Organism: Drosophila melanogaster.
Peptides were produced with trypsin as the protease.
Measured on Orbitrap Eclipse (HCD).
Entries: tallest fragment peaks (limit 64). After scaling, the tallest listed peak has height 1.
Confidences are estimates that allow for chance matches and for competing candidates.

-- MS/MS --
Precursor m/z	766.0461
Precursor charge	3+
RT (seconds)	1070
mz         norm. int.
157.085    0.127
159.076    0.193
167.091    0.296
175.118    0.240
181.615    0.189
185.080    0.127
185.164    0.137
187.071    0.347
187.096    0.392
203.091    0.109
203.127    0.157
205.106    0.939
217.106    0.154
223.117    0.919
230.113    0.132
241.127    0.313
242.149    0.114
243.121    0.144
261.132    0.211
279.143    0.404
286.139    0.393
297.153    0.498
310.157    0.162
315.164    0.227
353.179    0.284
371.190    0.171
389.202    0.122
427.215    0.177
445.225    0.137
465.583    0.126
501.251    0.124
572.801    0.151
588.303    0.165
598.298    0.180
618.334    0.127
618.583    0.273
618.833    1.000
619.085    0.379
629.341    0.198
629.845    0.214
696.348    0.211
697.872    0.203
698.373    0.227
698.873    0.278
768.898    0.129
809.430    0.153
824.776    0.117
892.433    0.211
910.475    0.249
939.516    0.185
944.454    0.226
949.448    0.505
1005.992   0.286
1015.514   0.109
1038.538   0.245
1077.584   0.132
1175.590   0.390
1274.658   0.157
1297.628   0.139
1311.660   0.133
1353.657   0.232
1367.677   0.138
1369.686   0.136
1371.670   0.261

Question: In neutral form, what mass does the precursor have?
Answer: 2295.116 Da, found by subtracting 1.00728 from the m/z and multiplying the difference by 3.

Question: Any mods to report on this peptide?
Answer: Yes, it bears carbamidomethylation on C7.

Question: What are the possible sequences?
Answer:
  DAVINSC(+57.02)VYVHQTLHQANAR (prob. 99%)

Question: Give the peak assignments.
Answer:
a2: 159.076
y1: 175.118
b2: 187.071
b3: 286.139
INS-H2O internal: 297.153
INS internal: 315.164
y10++: 588.303
y6: 696.348
y13++: 768.898
y7: 809.430
y15++: 892.433
y8: 910.475
y16++: 949.448
y17++: 1005.992
y9: 1038.538
y10: 1175.590
y11: 1274.658